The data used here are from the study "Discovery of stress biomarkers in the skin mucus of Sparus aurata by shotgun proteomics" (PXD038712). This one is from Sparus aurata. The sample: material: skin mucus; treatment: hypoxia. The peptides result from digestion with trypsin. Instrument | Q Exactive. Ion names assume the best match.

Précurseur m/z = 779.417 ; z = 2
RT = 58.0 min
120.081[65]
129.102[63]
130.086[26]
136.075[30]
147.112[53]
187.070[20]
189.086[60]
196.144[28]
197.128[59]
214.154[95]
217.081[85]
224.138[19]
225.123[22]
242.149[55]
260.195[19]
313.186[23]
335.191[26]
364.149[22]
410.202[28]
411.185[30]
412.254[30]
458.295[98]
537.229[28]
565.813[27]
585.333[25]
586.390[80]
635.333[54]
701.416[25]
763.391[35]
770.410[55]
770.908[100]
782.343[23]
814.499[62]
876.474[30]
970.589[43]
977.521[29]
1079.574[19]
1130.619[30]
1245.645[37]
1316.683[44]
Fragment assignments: y1 147.112, y2 260.195, y4 458.295, y5 586.390, y6 701.416, y7 814.499, y9 970.589, y10 1130.619, y10(2+) 565.813, y11 1245.645, y12 1316.683, b2 242.149, b3 313.186, y1-H2O 129.102, y1-NH3 130.086, b2-H2O 224.138, b2-NH3 225.123, b4-H2O 410.202, b4-NH3 411.185, a2 214.154, p-H2O(2+) 770.410, p-NH3(2+) 770.908, internal AD 187.070
Best candidate: QLADC[Carbamidomethyl]GVLDKPTLK (almost certain)
Mods: carbamidomethylation on C5
Elemental formula: C67H116N18O22S
Bond coverage: 10 of 13
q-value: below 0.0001
Protein match: Desmoplakin b (LOC115591463, A0A671W225)